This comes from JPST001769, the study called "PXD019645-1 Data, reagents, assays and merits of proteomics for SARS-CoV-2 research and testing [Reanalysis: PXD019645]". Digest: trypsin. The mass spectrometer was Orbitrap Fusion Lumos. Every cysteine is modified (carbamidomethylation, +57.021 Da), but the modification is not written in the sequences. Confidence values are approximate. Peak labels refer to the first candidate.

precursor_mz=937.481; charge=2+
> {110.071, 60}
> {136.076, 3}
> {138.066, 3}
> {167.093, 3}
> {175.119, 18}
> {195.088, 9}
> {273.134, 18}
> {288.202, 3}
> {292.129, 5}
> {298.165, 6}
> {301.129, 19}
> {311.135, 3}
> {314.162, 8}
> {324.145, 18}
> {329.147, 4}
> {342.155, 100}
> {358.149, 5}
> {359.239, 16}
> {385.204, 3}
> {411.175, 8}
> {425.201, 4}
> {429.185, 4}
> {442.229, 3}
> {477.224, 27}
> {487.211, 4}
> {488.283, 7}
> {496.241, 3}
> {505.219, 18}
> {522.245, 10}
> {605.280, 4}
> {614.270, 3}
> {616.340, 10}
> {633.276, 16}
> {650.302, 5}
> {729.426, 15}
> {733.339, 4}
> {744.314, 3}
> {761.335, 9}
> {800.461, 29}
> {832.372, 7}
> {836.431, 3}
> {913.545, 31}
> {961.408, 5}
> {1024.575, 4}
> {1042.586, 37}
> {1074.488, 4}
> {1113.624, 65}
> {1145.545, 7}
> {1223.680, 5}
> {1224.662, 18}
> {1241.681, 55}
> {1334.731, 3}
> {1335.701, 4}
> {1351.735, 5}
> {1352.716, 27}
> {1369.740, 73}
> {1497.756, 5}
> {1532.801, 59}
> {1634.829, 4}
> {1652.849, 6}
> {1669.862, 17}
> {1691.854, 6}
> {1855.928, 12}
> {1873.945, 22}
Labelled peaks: y1 = 175.119, y2 = 288.202, y3 = 359.239, y4 = 488.283, y5 = 616.340, y6 = 729.426, y7 = 800.461, y8 = 913.545, y9 = 1042.586, y10 = 1113.624, y11 = 1241.681, y12 = 1369.740, y13 = 1532.801, y14 = 1669.862, b3 = 342.155, b4 = 505.219, b5 = 633.276, b6 = 761.335, b7 = 832.372, b8 = 961.408, b9 = 1074.488, b10 = 1145.545, y9-H2O = 1024.575, y11-H2O = 1223.680, y11-NH3 = 1224.662, y12-H2O = 1351.735, y12-NH3 = 1352.716, y14-NH3 = 1652.849, b3-H2O = 324.145, b4-H2O = 487.211, b6-NH3 = 744.314, a3 = 314.162, a4 = 477.224, a5 = 605.280, a6 = 733.339, prec = 1873.945, int. GH-CO = 167.093, int. GH = 195.088, int. HY-CO = 273.134, int. YQ = 292.129, int. HY = 301.129, int. QAE-H2O = 311.135, int. QAE = 329.147, int. GHY = 358.149, int. AELA = 385.204, int. HYQ = 429.185, int. QAEL = 442.229, imm(H) = 110.071, imm(Y) = 136.076
Proposed peptide: FGHYQQAELALQEAIR
Reliability: 99%
Theoretical neutral mass: 1872.9482 Da
Share of listed intensity explained: 92%
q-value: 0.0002
Measured neutral mass: 1872.947 Da